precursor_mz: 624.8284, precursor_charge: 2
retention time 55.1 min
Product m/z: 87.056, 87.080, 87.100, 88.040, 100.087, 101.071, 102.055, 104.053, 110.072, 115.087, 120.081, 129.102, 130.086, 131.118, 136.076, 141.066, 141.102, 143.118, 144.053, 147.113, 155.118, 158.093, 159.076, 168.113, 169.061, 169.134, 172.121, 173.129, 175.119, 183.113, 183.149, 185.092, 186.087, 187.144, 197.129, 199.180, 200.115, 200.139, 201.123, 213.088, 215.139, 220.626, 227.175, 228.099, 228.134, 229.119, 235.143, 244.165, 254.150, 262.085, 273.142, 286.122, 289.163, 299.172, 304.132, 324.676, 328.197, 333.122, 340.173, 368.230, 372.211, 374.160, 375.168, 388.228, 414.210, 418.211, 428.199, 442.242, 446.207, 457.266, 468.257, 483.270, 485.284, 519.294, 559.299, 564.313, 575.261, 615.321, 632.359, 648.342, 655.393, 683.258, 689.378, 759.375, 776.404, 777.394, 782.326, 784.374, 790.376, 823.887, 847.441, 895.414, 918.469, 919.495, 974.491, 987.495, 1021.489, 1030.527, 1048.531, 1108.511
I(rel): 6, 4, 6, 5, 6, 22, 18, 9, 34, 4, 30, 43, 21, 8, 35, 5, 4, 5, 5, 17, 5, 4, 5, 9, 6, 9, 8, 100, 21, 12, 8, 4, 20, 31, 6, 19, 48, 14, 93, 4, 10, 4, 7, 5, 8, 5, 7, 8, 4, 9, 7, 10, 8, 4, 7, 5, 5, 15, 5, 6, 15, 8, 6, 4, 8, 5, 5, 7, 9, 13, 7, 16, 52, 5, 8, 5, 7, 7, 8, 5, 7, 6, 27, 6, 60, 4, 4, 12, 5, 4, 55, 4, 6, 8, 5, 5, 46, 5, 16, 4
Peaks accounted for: 147.113 -> y1 +K, 519.294 -> y4 +QML, 919.495 -> y8, 1048.531 -> y9 +E, 201.123 -> b2 +TV, 129.102 -> y1-H2O, 130.086 -> y1-NH3, 1030.527 -> y9-H2O, 183.113 -> b2-H2O, 173.129 -> a2, 299.172 -> int AVQ, 101.071 -> imm. Q, 102.055 -> imm. E, 104.053 -> imm. M
Top hit: TVETEAVQMLK
Confidence: 0.90
Other possibilities: none close
Mods: none
Formula: C53H93N13O19S
Theoretical neutral mass: 1247.6431 Da
Backbone bonds with an ion: 4 of 10
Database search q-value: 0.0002
Organism: Homo sapiens
Measured neutral mass: 1247.642 Da
Order not shown by the fragments: T1-V2, T4-V7, Q8-L10

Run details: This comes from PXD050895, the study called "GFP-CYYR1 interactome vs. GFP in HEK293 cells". Derived from Homo sapiens. Experimental condition: strain: HEK293; material: cell lysate; extract: GFP-Trap affinity pull-down. The proteins underwent trypsin digestion. Setup: Q Exactive HF-X, HCD.